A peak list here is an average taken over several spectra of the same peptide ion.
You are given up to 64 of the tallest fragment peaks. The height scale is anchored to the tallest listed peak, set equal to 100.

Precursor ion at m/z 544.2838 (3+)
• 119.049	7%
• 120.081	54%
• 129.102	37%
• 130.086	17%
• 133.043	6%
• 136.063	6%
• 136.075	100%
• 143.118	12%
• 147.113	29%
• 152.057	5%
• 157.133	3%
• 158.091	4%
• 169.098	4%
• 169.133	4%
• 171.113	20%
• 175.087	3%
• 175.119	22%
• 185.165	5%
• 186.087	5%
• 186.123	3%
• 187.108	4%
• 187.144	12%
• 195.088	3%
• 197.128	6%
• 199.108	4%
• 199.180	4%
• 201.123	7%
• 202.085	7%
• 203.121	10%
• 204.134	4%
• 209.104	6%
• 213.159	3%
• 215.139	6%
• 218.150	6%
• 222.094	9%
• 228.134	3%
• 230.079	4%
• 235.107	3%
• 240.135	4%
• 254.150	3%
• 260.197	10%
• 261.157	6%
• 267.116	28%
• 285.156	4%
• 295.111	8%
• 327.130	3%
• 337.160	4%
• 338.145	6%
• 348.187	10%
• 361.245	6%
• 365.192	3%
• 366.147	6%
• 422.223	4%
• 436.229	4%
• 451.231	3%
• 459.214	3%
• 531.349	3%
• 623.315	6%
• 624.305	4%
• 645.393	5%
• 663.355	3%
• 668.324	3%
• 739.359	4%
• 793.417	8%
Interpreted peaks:
Y immonium 136.075
y1-H2O+ 129.102
y1+ 147.113
b2+ 171.113
y1-NH3+ 130.086
a2+ 143.118
y2+ 260.197
y3+ 361.245
C(cam) immonium 133.043
y6+ 645.393
NAV internal 285.156
b5+ 436.229
AGHA internal 337.160
b4+ 365.192
b7+ 663.355
b3+ 228.134
y5+ 531.349
Interpretation: VAGHALNC[Carbamidomethyl]YNAVTLK
Estimated probability: 0.99
Mods: carbamidomethylation on C8
Chemical formula: C71H115N21O21S
Protein match: Ubiquinone biosynthesis protein UbiV (ubiV, P45475)
Location: 111-125
Taxon: Escherichia coli

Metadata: Source species: Escherichia coli. The method of fragmentation was HCD.